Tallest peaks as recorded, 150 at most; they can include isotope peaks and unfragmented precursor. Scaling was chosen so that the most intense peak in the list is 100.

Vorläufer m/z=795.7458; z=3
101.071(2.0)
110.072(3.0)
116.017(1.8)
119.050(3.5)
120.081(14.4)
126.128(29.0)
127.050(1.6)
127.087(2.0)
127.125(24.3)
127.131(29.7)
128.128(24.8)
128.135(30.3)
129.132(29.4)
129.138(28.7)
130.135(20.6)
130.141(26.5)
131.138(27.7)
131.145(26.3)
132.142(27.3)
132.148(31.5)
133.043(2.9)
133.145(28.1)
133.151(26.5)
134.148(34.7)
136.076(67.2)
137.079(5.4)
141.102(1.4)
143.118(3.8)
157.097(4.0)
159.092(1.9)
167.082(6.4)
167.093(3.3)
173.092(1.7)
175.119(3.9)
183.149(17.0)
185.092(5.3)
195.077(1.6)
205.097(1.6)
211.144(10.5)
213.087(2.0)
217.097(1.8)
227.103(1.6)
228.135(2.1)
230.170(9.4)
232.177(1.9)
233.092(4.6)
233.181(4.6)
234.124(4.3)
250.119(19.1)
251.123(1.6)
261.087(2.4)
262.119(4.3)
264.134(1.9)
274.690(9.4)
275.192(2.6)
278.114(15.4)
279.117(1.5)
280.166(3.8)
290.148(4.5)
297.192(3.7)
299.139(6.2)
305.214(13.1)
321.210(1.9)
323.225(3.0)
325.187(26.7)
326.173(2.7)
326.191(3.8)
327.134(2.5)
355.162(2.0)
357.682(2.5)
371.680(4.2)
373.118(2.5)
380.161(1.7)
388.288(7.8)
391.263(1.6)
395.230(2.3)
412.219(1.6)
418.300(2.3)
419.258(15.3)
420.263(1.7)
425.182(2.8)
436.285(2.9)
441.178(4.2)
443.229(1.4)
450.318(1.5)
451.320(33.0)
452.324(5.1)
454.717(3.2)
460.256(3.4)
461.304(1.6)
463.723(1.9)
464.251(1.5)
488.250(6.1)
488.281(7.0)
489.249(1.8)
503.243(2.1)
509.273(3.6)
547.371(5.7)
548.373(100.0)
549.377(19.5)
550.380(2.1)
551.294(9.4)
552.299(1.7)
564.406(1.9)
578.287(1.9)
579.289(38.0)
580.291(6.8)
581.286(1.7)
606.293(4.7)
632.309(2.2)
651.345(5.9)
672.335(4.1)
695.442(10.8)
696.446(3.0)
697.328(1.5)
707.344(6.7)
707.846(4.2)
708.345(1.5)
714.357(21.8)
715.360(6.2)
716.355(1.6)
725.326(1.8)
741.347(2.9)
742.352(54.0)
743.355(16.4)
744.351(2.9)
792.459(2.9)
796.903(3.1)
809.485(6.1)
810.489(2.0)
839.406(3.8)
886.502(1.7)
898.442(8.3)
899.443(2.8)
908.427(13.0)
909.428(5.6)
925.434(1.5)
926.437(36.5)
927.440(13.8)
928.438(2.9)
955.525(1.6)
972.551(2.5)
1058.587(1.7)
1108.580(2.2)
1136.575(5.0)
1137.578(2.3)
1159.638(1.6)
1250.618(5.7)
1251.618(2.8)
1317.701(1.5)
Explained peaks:
451.320  y1 +K[+304.2071]
548.373  y2 +P
274.690  y2++
695.442  y3 +F
809.485  y4 +N
972.551  y5 +Y
419.258  b1 +[+304.2071]-N
579.289  b2 +C[+57.0215]
742.352  b3 +Y
839.406  b4 +P
926.437  b5 +S
1136.575  b7 +PL
1250.618  b8 +N
792.459  y4-NH3
955.525  y5-NH3
725.326  b3-NH3
908.427  b5-H2O
391.263  a1
551.294  a2
714.357  a3
898.442  a5
1108.580  a7
157.097  int PS-CO
167.082  int PS-H2O
183.149  int PL-CO
185.092  int PS
211.144  int PL
228.135  int LN
234.124  int NF-CO
250.119  int NY-CO
262.119  int NF
278.114  int NY
299.139  int YY-CO
325.187  int PLN
327.134  int YY
395.230  int PSPL
412.219  int SPLN
425.182  int YNF
441.178  int NYY
488.250  int PLNY
509.273  int PSPLN
672.335  int PSPLNY
120.081  immonium F
133.043  immonium C(cam)
136.076  immonium Y
305.214  whole tag
126.128  reporter
127.125  reporter
127.131  reporter
128.128  reporter
128.135  reporter
129.132  reporter
129.138  reporter
130.135  reporter
130.141  reporter
131.138  reporter
131.145  reporter
132.142  reporter
132.148  reporter
133.145  reporter
133.151  reporter
134.148  reporter
137.079  immonium Y iso1
251.123  int NY-CO iso1
275.192  y2++ iso1
279.117  int NY iso1
326.191  int PLN iso1
420.263  b1 iso1
452.324  y1 iso1
549.377  y2 iso1
550.380  y2 iso2
552.299  a2 iso1
580.291  b2 iso1
696.446  y3 iso1
715.360  a3 iso1
743.355  b3 iso1
810.489  y4 iso1
899.443  a5 iso1
909.428  b5-H2O iso1
927.440  b5 iso1
928.438  b5 iso2
1137.578  b7 iso1
1251.618  b8 iso1
Proposed peptides:
* [+304.2071]-NC[+57.0215]YPSPLNYYNFPK[+304.2071] 0.99
Molecular formula: C99[13C]14H163N21[15N]4O29S
Share of listed intensity explained: 86%
Backbone bonds with an ion: 12 of 13
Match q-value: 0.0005
From protein: Methionine aminopeptidase 1 (METAP1, P53582)
Position in protein: 178-191
Taxon: Homo sapiens
Neutral mass: 2384.216 Da

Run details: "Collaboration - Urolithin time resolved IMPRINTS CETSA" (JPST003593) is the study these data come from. The sample derives from Homo sapiens. Sample details: strain: HEK293; material: cells; fraction: 18. Cleaved with trypsin. The instrument in this experiment was Q Exactive; ions were fragmented by HCD.